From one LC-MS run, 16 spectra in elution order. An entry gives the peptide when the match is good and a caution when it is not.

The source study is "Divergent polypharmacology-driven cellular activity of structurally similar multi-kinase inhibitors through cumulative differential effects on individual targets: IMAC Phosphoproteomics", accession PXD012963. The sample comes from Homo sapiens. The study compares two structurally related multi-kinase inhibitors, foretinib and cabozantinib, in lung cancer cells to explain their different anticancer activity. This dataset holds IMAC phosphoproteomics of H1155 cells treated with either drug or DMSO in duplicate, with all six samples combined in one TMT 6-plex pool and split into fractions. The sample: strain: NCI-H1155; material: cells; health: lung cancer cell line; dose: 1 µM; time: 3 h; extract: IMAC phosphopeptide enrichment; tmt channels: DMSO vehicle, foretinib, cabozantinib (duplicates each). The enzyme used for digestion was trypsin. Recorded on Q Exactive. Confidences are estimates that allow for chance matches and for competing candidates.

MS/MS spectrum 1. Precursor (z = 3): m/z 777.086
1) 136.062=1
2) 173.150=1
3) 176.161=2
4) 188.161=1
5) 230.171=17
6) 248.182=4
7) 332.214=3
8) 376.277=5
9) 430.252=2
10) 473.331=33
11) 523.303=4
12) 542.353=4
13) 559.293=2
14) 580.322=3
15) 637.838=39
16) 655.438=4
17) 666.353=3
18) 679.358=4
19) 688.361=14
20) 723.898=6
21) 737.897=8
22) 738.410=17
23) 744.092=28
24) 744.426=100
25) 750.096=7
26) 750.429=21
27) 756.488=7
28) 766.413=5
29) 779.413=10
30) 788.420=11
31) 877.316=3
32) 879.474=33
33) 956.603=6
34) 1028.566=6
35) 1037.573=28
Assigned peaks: 376.28 is y1 +K[+229.1629], 473.33 is y2 +P, 430.25 is b2 +[+229.1629]-AE, 559.29 is b3 +E, 523.30 is b5^2 +K[+229.1629]E, 580.32 is b6^2 +N, 637.84 is b7^2 +D, 688.36 is b8^2 +T, 737.90 is b9^2 +V, 788.42 is b10^2 +T, 542.35 is y3-H3PO4, 655.44 is y4-H3PO4, 756.49 is y5-H3PO4, 956.60 is y7-H3PO4, 1028.57 is b5-NH3, 679.36 is b8-H2O^2, 779.41 is b10-H2O^2, 879.47 is b12-H3PO4^2, 744.09 is p-H3PO4^3, 230.17 is cleaved tag, 744.43 is p-H3PO4^3+i
Sequences that fit:
- [+229.1629]-AEEK[+229.1629]ENDTVTIS[+79.9663]PK[+229.1629] selected as M+1	near certain
Modifications: a TMT 6/10/11-plex tag on the N-terminus, a TMT 6/10/11-plex tag on K4, phosphorylation on S12 and a TMT 6/10/11-plex tag on K14 | Elemental formula: C89[13C]12H170N20[15N]3O36P | Calculated mass: 2327.2230 Da | Share of listed intensity explained: 77% | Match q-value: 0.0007

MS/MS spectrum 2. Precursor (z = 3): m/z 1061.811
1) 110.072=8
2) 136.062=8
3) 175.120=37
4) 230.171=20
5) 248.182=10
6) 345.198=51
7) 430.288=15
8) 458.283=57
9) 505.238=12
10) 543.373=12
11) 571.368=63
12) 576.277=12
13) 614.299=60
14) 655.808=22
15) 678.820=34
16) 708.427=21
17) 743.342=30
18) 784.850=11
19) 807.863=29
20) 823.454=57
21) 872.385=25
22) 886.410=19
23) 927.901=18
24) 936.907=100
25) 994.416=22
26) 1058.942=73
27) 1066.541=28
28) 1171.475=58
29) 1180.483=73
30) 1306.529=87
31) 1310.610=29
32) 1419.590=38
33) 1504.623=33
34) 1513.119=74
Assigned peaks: 175.12 is y1 +R, 505.24 is y5, 576.28 is y6 +A, 886.41 is y8 +FY, 614.30 is y11^2 +GQR, 678.82 is y12^2 +E, 743.34 is y13^2 +E, 807.86 is y14^2 +E, 872.39 is y15^2 +E, 936.91 is y16^2 +E, 994.42 is y17^2 +D, 1058.94 is y18^2 +E, 1180.48 is y20^2 +QD, 1306.53 is y22^2 +HD, 345.20 is b1 +[+229.1629]-D, 458.28 is b2 +L, 571.37 is b3 +I, 708.43 is b4 +H, 823.45 is b5 +D, 1066.54 is b7 +QD, 1310.61 is b9 +ED, 655.81 is b9^2, 784.85 is b11^2 +EE, 927.90 is y16-H2O^2, 1171.48 is y20-H2O^2, 430.29 is a2, 543.37 is a3, 110.07 is imm(H), 230.17 is cleaved tag
Sequences that fit:
- [+229.1629]-DLIHDQDEDEEEEEGQRFYAGGSER selected as M+1	near certain
Modifications: a TMT 6/10/11-plex tag on the N-terminus | Elemental formula: C129[13C]4H197N36[15N]O54 | Calculated mass: 3181.3911 Da | Share of listed intensity explained: 87% | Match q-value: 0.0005

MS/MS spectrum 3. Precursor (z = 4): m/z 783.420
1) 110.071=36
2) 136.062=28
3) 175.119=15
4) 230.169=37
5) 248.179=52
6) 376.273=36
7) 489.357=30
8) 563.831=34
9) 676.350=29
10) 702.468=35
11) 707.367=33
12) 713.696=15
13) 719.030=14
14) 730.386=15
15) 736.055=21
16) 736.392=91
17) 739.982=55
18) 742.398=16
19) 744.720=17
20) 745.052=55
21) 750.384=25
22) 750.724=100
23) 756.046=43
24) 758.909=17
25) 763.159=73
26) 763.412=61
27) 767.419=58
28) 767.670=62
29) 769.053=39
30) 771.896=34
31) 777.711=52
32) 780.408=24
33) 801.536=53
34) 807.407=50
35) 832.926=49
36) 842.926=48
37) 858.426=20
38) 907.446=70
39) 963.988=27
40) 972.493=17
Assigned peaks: 376.27 is y1 +K[+229.1629], 489.36 is y2 +L, 702.47 is y4 +NV, 801.54 is y5 +V, 563.83 is b7^2, 707.37 is b10^2 +GDD, 771.90 is b11^2 +E, 807.41 is b12^2 +A, 842.93 is b13^2 +A, 907.45 is b14^2 +E, 963.99 is b15^2 +L, 767.42 is p-CH4SO^4, 230.17 is cleaved tag, 767.67 is p-CH4SO^4+i
Sequences that fit:
- [+229.1629]-K[+229.1629]NPGVGN[+0.9840]GDDEAAELM[+15.9949]QQVNVLK[+229.1629]	likely
- [+229.1629]-K[+229.1629]N[+0.9840]PGVGNGDDEAAELM[+15.9949]QQVNVLK[+229.1629]	long shot
The fragments leave the site open.

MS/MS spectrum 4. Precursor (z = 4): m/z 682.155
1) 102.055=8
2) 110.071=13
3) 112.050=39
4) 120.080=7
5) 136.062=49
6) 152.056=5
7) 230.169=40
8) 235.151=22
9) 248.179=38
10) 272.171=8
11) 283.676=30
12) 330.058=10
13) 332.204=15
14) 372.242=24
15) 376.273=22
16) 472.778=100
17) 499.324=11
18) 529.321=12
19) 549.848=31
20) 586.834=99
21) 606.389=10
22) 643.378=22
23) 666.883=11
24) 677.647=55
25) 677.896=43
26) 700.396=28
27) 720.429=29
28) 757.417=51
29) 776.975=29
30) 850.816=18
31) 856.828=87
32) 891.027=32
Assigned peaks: 376.27 is y1 +K[+229.1629], 499.32 is y4^2 +TYK[+229.1629], 549.85 is y5^2 +T, 606.39 is y6^2 +I, 720.43 is y8^2 +NN, 776.98 is y9^2 +I, 891.03 is y11^2 +LD, 472.78 is b4^2, 529.32 is b5^2 +L, 586.83 is b6^2 +D, 643.38 is b7^2 +I, 700.40 is b8^2 +N, 757.42 is b9^2 +N, 677.65 is p-NH3^4, 230.17 is cleaved tag, 677.90 is p-NH3^4+i
Sequences that fit:
- [+229.1629]-NK[+229.1629]QDLDINNITTYK[+229.1629]K[+229.1629] selected as M+1	near certain
Modifications: a TMT 6/10/11-plex tag on the N-terminus, a TMT 6/10/11-plex tag on K2, a TMT 6/10/11-plex tag on K14 and a TMT 6/10/11-plex tag on K15 | Elemental formula: C110[13C]16H210N26[15N]4O35 | Calculated mass: 2723.5993 Da | Share of listed intensity explained: 62% | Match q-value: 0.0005

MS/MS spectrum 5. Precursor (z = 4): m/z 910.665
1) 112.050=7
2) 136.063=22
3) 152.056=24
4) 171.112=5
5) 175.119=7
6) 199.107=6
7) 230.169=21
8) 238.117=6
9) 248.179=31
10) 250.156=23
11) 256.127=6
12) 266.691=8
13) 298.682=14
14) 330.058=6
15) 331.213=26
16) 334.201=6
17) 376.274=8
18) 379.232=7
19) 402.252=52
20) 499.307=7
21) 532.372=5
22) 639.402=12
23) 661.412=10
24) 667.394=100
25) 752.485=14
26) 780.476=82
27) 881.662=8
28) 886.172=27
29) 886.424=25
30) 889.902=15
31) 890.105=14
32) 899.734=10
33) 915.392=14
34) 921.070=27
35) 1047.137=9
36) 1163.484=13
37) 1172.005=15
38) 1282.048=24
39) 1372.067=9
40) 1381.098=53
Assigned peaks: 175.12 is y1 +R, 532.37 is y2 +K[+229.1629], 266.69 is y2^2, 661.41 is y3 +E, 886.42 is y12^2, 1163.48 is y16^2, 331.21 is b1 +[+229.1629]-T, 402.25 is b2 +A, 499.31 is b3 +P, 667.39 is b5 +PA, 780.48 is b6 +L, 1172.01 is y17-H3PO4^2, 1282.05 is y19-H3PO4^2, 1381.10 is y21-H3PO4^2, 639.40 is a5, 752.49 is a6, 171.11 is PT-CO internal, 199.11 is PT internal, 238.12 is PTG-H2O internal, 256.13 is PTG internal, 379.23 is PPAL internal, 230.17 is cleaved tag
Sequences that fit:
- [+229.1629]-TAPPALPTGYDS[+79.9663]EEEEESRPM[+15.9949]SYDEK[+229.1629]R selected as M+1	likely
- [+229.1629]-TAPPALPTGYDSEEEEESRPM[+15.9949]S[+79.9663]YDEK[+229.1629]R selected as M+1	long shot
- [+229.1629]-TAPPALPTGYDSEEEEES[+79.9663]RPM[+15.9949]SYDEK[+229.1629]R selected as M+1	long shot
The fragments leave the site open.

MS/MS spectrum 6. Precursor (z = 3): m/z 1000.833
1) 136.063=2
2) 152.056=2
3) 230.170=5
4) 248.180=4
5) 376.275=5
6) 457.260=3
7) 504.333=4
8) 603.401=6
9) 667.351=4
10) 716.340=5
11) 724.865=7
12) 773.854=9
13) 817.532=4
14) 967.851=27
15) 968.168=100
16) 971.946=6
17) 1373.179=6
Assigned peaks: 376.28 is y1 +K[+229.1629], 504.33 is y2 +Q, 603.40 is y3 +V, 817.53 is y5 +TI, 716.34 is b9^2, 773.85 is b10^2 +D, 457.26 is b3-H3PO4, 667.35 is b9-H3PO4^2, 724.87 is b10-H3PO4^2, 971.95 is b14-H3PO4^2, 230.17 is cleaved tag
Sequences that fit:
- [+229.1629]-TGS[+79.9663]TSSK[+229.1629]EDDYESDAATIVQK[+229.1629] selected as M+1	long shot
- [+229.1629]-TGSTS[+79.9663]SK[+229.1629]EDDYESDAATIVQK[+229.1629] selected as M+1	long shot
- [+229.1629]-T[+79.9663]GSTSSK[+229.1629]EDDYESDAATIVQK[+229.1629] selected as M+1	long shot
- [+229.1629]-TGSTSS[+79.9663]K[+229.1629]EDDYESDAATIVQK[+229.1629] selected as M+1	long shot
The fragments leave the site open.

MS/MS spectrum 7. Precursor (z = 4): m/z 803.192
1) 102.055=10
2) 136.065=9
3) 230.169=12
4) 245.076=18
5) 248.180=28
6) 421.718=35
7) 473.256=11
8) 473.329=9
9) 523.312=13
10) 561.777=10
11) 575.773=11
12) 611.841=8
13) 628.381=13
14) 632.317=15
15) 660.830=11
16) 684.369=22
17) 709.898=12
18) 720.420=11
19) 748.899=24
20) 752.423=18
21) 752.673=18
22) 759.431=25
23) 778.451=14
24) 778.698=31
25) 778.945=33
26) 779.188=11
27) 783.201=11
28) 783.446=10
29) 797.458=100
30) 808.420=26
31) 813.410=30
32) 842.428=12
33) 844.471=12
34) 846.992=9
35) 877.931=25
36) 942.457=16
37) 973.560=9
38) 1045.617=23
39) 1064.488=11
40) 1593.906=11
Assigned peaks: 1045.62 is y7, 523.31 is y7^2, 628.38 is y9^2 +PI, 720.42 is y11^2 +PS, 1593.91 is y13 +PG, 797.46 is y13^2, 846.99 is y14^2 +V, 973.56 is y17^2 +GPV, 473.26 is b2 +[+229.1629]-QD, 575.77 is b8^2, 632.32 is b9^2 +L, 660.83 is b10^2 +G, 808.42 is b13^2 +PVV, 842.43 is b6-H3PO4, 421.72 is b6-H3PO4^2, 611.84 is b10-H3PO4^2, 709.90 is b12-H3PO4^2, 759.43 is b13-H3PO4^2, 778.45 is p-H3PO4^4, 102.06 is imm(E), 230.17 is cleaved tag, 778.70 is p-H3PO4^4+i, 778.95 is p-H3PO4^4+2i
Sequences that fit:
- [+229.1629]-QDSRGS[+79.9663]PLLGPVVPGPSPIPSVTEK[+229.1629]R selected as M+1	likely
- [+229.1629]-QDS[+79.9663]RGSPLLGPVVPGPSPIPSVTEK[+229.1629]R selected as M+1	long shot
The fragments leave the site open.

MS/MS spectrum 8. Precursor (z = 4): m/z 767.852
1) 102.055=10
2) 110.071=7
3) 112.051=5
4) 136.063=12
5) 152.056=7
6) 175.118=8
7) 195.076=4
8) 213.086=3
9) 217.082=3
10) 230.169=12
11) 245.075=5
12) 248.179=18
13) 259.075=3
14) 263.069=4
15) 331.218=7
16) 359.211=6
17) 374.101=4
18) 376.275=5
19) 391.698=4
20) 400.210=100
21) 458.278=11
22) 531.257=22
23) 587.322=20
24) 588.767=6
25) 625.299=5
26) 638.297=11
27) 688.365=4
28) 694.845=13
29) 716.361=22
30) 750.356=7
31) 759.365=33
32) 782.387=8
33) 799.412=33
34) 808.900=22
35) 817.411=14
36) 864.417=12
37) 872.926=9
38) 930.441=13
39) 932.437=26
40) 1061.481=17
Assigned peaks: 175.12 is y1 +R, 331.22 is y2 +R, 799.41 is y6, 400.21 is y6^2, 531.26 is y8^2 +FD, 588.77 is y9^2 +D, 638.30 is y10^2 +V, 694.85 is y11^2 +L, 759.37 is y12^2 +E, 808.90 is y13^2 +V, 872.93 is y14^2 +Q, 930.44 is y15^2 +D, 359.21 is b1 +[+229.1629]-E, 458.28 is b2 +V, 587.32 is b3 +E, 716.36 is b4 +E, 817.41 is b5 +T, 932.44 is b6 +D, 1061.48 is b7 +E, 782.39 is y6-NH3, 391.70 is y6-NH3^2, 750.36 is y12-H2O^2, 864.42 is y14-NH3^2, 688.37 is a4, 213.09 is DP internal, 217.08 is TD internal, 245.08 is DE internal, 263.07 is M[+15.9949]D internal, 625.30 is PNQER internal, 102.06 is imm(E), 230.17 is cleaved tag
Sequences that fit:
- [+229.1629]-EVEETDEM[+15.9949]DQVELVDFDPNQERR selected as M+1	near certain
Modifications: a TMT 6/10/11-plex tag on the N-terminus and oxidation on M8 | Elemental formula: C124[13C]4H200N33[15N]O51S | Calculated mass: 3066.3927 Da | Share of listed intensity explained: 88% | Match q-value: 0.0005

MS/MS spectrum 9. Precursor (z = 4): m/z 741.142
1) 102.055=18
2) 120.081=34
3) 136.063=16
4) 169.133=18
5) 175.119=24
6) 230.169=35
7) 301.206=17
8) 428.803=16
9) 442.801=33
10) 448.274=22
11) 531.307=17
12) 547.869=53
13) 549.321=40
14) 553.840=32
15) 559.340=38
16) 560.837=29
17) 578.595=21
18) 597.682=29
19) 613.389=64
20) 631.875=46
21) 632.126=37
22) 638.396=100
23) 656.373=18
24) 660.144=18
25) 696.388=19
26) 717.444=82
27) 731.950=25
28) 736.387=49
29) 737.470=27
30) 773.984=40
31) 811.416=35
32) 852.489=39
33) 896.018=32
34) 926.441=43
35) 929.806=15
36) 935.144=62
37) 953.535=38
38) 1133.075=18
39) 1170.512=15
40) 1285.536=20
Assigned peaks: 175.12 is y1 +R, 717.44 is y8^2, 773.98 is y9^2 +L, 559.34 is y10^3 +E, 896.02 is y11^2 +D, 597.68 is y11^3, 953.54 is y12^2 +D, 1133.08 is y15^2 +DDE, 301.21 is b1 +[+229.1629]-A, 448.27 is b2 +F, 549.32 is b3 +T, 696.39 is b4 +F, 811.42 is b5 +D, 926.44 is b6 +D, 1170.51 is b8 +ED, 1285.54 is b9 +D, 531.31 is b3-H2O, 736.39 is p-H2O^4, 102.06 is imm(E), 120.08 is imm(F), 230.17 is cleaved tag
Sequences that fit:
- [+229.1629]-AFTFDDEDDELSQLK[+229.1629]ESK[+229.1629]R selected as M+1	near certain
Modifications: a TMT 6/10/11-plex tag on the N-terminus, a TMT 6/10/11-plex tag on K15 and a TMT 6/10/11-plex tag on K18 | Elemental formula: C121[13C]12H209N28[15N]3O44 | Calculated mass: 2959.5383 Da | Share of listed intensity explained: 50% | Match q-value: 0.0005

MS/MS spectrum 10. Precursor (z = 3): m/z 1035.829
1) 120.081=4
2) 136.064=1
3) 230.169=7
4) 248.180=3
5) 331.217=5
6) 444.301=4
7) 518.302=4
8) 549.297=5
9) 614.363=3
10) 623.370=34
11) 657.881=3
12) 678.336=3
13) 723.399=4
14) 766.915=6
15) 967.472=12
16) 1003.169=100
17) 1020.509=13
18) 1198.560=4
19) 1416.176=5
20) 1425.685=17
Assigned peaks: 549.30 is y5, 678.34 is y6 +E, 518.30 is y7^2 +K[+229.1629], 623.37 is y9^2 +PI, 331.22 is b1 +[+229.1629]-T, 444.30 is b2 +I, 967.47 is b6, 1198.56 is b9 +SSG, 614.36 is y9-H2O^2, 657.88 is y10-H3PO4^2, 723.40 is y11-H3PO4^2, 766.92 is y12-H3PO4^2, 1020.51 is y17-H3PO4^2, 120.08 is imm(F), 230.17 is cleaved tag
Sequences that fit:
- [+229.1629]-TIC[+57.0215]TFDSSGFESMS[+79.9663]PIK[+229.1629]ETVSSR selected as M+1	near certain
Modifications: a TMT 6/10/11-plex tag on the N-terminus, carbamidomethylation on C3, phosphorylation on S14 and a TMT 6/10/11-plex tag on K17 | Elemental formula: C124[13C]8H213N30[15N]2O47PS2 | Calculated mass: 3103.4649 Da | Share of listed intensity explained: 46%

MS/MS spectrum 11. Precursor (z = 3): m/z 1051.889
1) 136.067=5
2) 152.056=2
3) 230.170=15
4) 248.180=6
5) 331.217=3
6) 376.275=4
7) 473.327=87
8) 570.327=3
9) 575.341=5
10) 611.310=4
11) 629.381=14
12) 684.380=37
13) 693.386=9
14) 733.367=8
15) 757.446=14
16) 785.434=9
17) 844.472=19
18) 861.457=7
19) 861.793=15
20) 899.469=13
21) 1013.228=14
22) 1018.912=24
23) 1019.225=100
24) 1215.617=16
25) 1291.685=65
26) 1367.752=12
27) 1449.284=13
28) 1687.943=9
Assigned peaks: 376.28 is y1 +K[+229.1629], 473.33 is y2 +P, 629.38 is y8^2, 1687.94 is y12, 844.47 is y12^2, 331.22 is b1 +[+229.1629]-T, 575.34 is b3 +MI, 733.37 is b10^2, 757.45 is b5-H3PO4, 570.33 is b8-H3PO4^2, 1367.75 is b10-H3PO4, 684.38 is b10-H3PO4^2, 899.47 is b14-H3PO4^2, 1291.69 is b20-H3PO4^2, 611.31 is PERLD internal, 230.17 is cleaved tag
Sequences that fit:
- [+229.1629]-TMIIS[+79.9663]PERLDPFADGGK[+229.1629]TPDPK[+229.1629] selected as M+1	very likely
Modifications: a TMT 6/10/11-plex tag on the N-terminus, phosphorylation on S5, a TMT 6/10/11-plex tag on K17 and a TMT 6/10/11-plex tag on K22 | Elemental formula: C129[13C]12H230N30[15N]3O43PS | Calculated mass: 3151.6597 Da | Share of listed intensity explained: 59% | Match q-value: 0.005

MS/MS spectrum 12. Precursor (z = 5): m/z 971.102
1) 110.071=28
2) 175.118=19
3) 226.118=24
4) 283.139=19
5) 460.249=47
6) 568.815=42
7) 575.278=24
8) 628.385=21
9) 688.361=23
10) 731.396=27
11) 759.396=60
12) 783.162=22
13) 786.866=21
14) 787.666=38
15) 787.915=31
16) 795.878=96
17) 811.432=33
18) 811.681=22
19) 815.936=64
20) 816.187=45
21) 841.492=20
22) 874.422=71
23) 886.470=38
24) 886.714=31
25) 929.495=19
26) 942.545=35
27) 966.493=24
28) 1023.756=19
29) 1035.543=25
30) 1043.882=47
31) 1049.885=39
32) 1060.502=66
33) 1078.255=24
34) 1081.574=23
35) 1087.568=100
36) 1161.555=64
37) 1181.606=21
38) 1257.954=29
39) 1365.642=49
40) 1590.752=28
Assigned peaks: 175.12 is y1 +R, 460.25 is y4 +LGD, 575.28 is y5 +D, 688.36 is y6 +L, 759.40 is y7 +A, 874.42 is y8 +D, 1060.50 is y9 +W, 1161.56 is y10 +T, 1365.64 is y12 +GF, 1590.75 is y14 +PQ, 795.88 is y14^2, 1257.95 is y31^3, 628.39 is b4, 841.49 is b6 +VN, 942.55 is b7 +T, 568.82 is b9^2 +HG, 731.40 is b12^2 +PVE, 929.50 is b21^3, 1049.89 is b24^3 +PYT, 1087.57 is b25^3 +L, 786.87 is y14-H2O^2, 226.12 is PQ internal, 283.14 is PQG internal, 110.07 is imm(H)
Sequences that fit:
- [+229.1629]-LGEVVNTHGPVEPDK[+229.1629]DNIRQEPYTLPQGFTWDALDLGDR selected as M+1	very likely
- [+229.1629]-LGEVVNTHGPVEPDK[+229.1629]DN[+0.9840]IRQEPYTLPQGFTWDALDLGDR	long shot
Either deamidation, or the instrument picked a heavier isotope.
Modifications: a TMT 6/10/11-plex tag on the N-terminus and a TMT 6/10/11-plex tag on K15 | Elemental formula: C210[13C]8H335N55[15N]2O68 | Calculated mass: 4849.4717 Da | Share of listed intensity explained: 66% | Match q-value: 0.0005

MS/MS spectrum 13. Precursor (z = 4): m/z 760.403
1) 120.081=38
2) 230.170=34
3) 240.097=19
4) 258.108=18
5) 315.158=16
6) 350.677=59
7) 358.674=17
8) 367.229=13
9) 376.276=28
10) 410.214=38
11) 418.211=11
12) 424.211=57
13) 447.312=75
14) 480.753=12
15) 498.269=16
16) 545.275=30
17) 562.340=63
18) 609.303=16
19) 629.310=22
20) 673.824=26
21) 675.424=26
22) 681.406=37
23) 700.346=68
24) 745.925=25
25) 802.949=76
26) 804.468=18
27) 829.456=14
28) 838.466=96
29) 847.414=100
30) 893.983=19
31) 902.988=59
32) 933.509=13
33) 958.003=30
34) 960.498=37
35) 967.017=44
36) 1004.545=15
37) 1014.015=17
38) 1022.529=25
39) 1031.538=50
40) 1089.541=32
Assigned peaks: 376.28 is y1 +K[+229.1629], 447.31 is y2 +A, 562.34 is y3 +D, 675.42 is y4 +I, 804.47 is y5 +E, 933.51 is y6 +E, 1004.55 is y7 +A, 681.41 is y8^2 +K[+229.1629], 745.93 is y9^2 +E, 802.95 is y10^2 +N, 838.47 is y11^2 +A, 902.99 is y12^2 +E, 967.02 is y13^2 +Q, 1031.54 is y14^2 +E, 367.23 is b1 +[+229.1629]-H, 498.27 is b2 +M, 358.67 is b4^2 +M[+15.9949]A, 829.46 is y11-H2O^2, 893.98 is y12-H2O^2, 1022.53 is y14-H2O^2, 240.10 is EQ-H2O internal, 258.11 is EQ internal, 120.08 is imm(F), 230.17 is cleaved tag
Sequences that fit:
- [+229.1629]-HMM[+15.9949]AFIEQEANEK[+229.1629]AEEIDAK[+229.1629] selected as M+1	very likely
Modifications: a TMT 6/10/11-plex tag on the N-terminus, oxidation on M3, a TMT 6/10/11-plex tag on K13 and a TMT 6/10/11-plex tag on K20 | Elemental formula: C123[13C]12H216N29[15N]3O42S2 | Calculated mass: 3036.5505 Da | Share of listed intensity explained: 59% | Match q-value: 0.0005

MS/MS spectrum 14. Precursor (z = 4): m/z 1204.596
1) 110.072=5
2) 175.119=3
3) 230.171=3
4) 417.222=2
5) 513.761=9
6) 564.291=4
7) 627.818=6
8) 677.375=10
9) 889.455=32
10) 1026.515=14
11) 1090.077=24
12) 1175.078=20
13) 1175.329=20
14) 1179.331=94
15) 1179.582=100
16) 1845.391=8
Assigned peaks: 175.12 is y1 +R, 417.22 is y3 +QN, 564.29 is y4 +F, 677.38 is y5 +L, 889.46 is y7 +PD, 1026.52 is y8 +H, 513.76 is y8^2, 627.82 is y10^2 +LD, 1090.08 is b16-H3PO4^2, 110.07 is imm(H), 230.17 is cleaved tag
Sequences that fit:
- [+229.1629]-TGEK[+229.1629]PNGS[+79.9663]VEPERELDLPVDLDDISEADLDHPDLFQNR selected as M+2	long shot
- [+229.1629]-T[+79.9663]GEK[+229.1629]PNGSVEPERELDLPVDLDDISEADLDHPDLFQNR selected as M+2	long shot
The fragments leave the site open.

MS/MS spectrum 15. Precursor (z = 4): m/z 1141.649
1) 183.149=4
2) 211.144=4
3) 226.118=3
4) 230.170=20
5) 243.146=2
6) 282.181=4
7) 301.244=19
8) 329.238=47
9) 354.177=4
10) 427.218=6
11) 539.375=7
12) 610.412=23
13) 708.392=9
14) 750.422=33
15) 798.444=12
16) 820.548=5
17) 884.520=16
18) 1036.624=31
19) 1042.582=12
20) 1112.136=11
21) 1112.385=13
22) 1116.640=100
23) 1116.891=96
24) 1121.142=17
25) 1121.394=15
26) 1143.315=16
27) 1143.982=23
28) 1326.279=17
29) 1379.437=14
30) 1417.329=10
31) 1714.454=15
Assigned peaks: 798.44 is y8, 750.42 is y12^2, 1042.58 is y18^2, 1326.28 is y21^2 +PLK[+229.1629], 884.52 is y21^3, 1379.44 is y34^3, 329.24 is b1 +[+229.1629]-V, 539.38 is b3 +PL, 610.41 is b4 +A, 820.55 is b6 +PI, 1036.62 is b8 +TD, 1417.33 is y23-H3PO4^2, 301.24 is a1, 183.15 is PL-CO internal, 211.14 is PL internal, 226.12 is PQ internal, 282.18 is PLA internal, 354.18 is PQQ internal, 427.22 is PITD internal, 230.17 is cleaved tag
Sequences that fit:
- [+229.1629]-VPLAPITDPQQLQLS[+79.9663]PLK[+229.1629]GLSLVDK[+229.1629]ENTPPALSGTR selected as M+2	likely

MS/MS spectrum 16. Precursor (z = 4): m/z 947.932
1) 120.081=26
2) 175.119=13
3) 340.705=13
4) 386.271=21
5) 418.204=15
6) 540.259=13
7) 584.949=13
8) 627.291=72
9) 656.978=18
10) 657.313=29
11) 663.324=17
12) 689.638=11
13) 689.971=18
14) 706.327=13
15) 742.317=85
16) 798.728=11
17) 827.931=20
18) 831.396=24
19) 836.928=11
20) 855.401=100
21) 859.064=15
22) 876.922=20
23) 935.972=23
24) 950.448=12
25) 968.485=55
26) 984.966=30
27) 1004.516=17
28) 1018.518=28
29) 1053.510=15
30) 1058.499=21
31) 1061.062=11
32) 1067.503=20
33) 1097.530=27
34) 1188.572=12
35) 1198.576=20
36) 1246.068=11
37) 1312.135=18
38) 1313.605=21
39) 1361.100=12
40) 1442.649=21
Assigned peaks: 175.12 is y1 +R, 540.26 is y4 +AMY, 627.29 is y5 +S, 742.32 is y6 +D, 855.40 is y7 +L, 968.49 is y8 +I, 1097.53 is y9 +E, 1198.58 is y10 +T, 1313.61 is y11 +D, 1442.65 is y12 +E, 386.27 is b1 +[+229.1629]-R, 418.20 is b5^2, 340.71 is b4-H3PO4^2, 876.92 is b14-H3PO4^2, 950.45 is b15-H3PO4^2, 1067.50 is b17-H3PO4^2, 1188.57 is b19-H3PO4^2, 120.08 is imm(F)
Sequences that fit:
- [+229.1629]-RPS[+79.9663]QGPPARS[+79.9663]PSQDFSFIEDTEILDSAMYR selected as M+2	likely
- [+229.1629]-RPS[+79.9663]QGPPARSPS[+79.9663]QDFSFIEDTEILDSAMYR selected as M+2	long shot
The fragments leave the site open.